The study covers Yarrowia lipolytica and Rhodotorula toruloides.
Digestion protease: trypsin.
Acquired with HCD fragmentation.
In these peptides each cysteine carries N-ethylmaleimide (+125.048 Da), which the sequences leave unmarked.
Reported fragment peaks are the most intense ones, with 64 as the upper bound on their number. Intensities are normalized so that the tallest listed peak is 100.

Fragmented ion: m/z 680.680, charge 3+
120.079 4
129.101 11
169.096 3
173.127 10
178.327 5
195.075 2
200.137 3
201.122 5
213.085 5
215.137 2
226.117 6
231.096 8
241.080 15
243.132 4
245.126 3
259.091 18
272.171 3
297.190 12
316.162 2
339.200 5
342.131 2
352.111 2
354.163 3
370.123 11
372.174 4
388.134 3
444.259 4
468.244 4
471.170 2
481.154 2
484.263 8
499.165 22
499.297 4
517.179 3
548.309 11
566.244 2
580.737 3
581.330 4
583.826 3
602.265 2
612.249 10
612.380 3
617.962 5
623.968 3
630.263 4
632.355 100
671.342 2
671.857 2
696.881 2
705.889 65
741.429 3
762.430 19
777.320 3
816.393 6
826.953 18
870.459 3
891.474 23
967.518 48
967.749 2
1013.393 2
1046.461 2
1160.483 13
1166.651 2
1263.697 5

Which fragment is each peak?
272.171 (y2) | 499.297 (y4) | 612.380 (y5) | 741.429 (y6) | 870.459 (y7) | 967.518 (y8) | 484.263 (y8^2+) | 548.309 (y9^2+) | 1166.651 (y10) | 583.826 (y10^2+) | 1263.697 (y11) | 632.355 (y11^2+) | 705.889 (y12^2+) | 762.430 (y13^2+) | 826.953 (y14^2+) | 891.474 (y15^2+) | 259.091 (b2) | 388.134 (b3) | 517.179 (b4) | 630.263 (b5) | 777.320 (b6) | 696.881 (y12-H2O^2+) | 241.080 (b2-H2O) | 370.123 (b3-H2O) | 499.165 (b4-H2O) | 612.249 (b5-H2O) | 231.096 (a2) | 602.265 (a5) | 169.096 (int(PA)) | 200.137 (int(AK)) | 215.137 (int(EL-CO)) | 243.132 (int(EL)) | 245.126 (int(FP)) | 297.190 (int(PAK)) | 316.162 (int(FPA)) | 354.163 (int(EEL-H2O)) | 372.174 (int(EEL)) | 444.259 (int(FPAK)) | 120.079 (immonium F)

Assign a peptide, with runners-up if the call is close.
EEEELFPAKPEEILNPR
P(correct): 99%

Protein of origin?
RHTO0S02e08944g1_1 (RHTO0S_02e08944g, A0A061AHC4, Rhodotorula toruloides), residues 465 to 481; the same sequence is also encoded elsewhere (other genes: 2).

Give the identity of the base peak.
m/z 632.355, ion y11^2+, the last 11 residues (PAKPEEILNPR), charge 2+.

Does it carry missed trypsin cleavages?
No missed cleavages.